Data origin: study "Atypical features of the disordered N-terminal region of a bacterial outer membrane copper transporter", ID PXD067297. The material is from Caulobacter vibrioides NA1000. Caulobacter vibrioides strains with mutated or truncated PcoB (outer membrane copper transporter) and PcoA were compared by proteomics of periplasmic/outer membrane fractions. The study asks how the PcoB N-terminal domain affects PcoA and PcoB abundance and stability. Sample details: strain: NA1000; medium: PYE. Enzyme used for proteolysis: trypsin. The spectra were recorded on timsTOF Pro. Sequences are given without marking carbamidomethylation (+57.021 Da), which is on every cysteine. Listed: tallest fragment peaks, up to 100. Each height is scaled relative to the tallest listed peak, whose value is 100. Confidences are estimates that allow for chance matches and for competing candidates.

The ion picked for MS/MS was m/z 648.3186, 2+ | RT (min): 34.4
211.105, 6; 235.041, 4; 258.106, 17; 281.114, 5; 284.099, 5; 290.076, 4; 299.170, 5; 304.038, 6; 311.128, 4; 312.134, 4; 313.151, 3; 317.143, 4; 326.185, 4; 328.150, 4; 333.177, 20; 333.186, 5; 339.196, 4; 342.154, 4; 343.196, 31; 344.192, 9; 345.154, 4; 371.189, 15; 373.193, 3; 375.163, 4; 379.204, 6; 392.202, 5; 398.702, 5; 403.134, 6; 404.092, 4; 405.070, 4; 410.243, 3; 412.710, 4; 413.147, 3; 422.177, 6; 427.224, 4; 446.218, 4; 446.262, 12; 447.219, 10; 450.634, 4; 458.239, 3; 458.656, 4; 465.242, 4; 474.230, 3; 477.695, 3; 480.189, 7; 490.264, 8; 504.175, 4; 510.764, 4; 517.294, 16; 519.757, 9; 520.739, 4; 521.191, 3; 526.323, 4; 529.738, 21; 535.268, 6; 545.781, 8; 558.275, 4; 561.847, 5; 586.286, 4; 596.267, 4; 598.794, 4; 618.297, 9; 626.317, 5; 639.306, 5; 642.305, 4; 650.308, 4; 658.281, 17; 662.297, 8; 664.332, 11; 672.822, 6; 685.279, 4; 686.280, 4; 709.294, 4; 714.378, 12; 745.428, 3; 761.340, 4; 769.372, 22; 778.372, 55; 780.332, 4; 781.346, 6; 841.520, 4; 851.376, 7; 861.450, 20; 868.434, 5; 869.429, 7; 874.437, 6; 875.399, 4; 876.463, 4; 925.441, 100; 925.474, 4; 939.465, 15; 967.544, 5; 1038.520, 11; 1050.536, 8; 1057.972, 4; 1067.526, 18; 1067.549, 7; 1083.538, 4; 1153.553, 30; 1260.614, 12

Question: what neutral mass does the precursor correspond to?
1294.623 Da, found by subtracting 1.00728 from the m/z and multiplying the difference by 2.

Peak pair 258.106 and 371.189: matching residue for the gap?
Observed 113.083, residue mass 113.084, matched to leucine or isoleucine (L/I).

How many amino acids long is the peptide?
12 amino acid residues.

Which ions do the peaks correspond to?
y3 +ADK 333.18
y4 +L 446.26
y5 +A 517.29
y6 +M[Oxidation] 664.33
y7 +N 778.37
y8 +F 925.44
y9 +I 1038.52
y10 +D 1153.55
b3 +AAD 258.11
b4 +I 371.19
y7-CH4SO 714.38
y9-H2O 2+ 510.76
b7-H2O 761.34
a4 343.20
parent-H2O 2+ 639.31
internal-ADIF 447.22
internal-FNM[Oxidation]A 480.19

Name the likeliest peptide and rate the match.
1) AADIFNM[Oxidation]ALADK 99%

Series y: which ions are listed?
y3, y4, y5, y6, y7, y8, y9 and y10.

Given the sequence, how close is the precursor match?
Theoretical m/z = 648.3186, thus error = -0.1 ppm.